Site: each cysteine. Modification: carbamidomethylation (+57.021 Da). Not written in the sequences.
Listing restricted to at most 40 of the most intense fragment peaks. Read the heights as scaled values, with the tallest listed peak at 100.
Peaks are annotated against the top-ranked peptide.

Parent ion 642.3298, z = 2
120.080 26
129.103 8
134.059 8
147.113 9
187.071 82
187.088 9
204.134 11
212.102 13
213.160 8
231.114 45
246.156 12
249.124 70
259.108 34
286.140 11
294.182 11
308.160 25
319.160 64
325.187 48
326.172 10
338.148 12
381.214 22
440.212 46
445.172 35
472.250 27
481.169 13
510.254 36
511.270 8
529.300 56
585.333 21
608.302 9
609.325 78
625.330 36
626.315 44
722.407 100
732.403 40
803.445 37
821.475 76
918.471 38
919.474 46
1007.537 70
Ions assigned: y1+ +K (147.11); y2+ +F (294.18); y3+ +S (381.21); y4+ +E (510.25); y5+ +V (609.33); y6+ +L (722.41); y7+ +V (821.48); y9+ +GE (1007.54); y1-H2O+ (129.10); b2-H2O+ (259.11); b4-H2O+ (445.17); a2+ (249.12); int. GE (187.07); int. VL (213.16); int. GEV (286.14); immonium F (120.08)
Leading candidate: EFGEVLVESFK
P(correct): 0.99
Modified residues: none; Calculated mass: 1282.6445 Da; Precursor error: +0.4 ppm; Measured neutral mass: 1282.645 Da; Order not shown by the fragments: E1-F2, G3-E4

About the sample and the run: The study covers Spodoptera frugiperda and Trichoplusia ni. Sample conditions: strain: High Five; material: cells; extract: tryptic peptides, high pH reversed-phase prefractionated; method: MaxQuant Andromeda peak list, HCD FTMS. The proteins underwent trypsin digestion. Charge deconvolution was applied to those fragments whose charge was readable.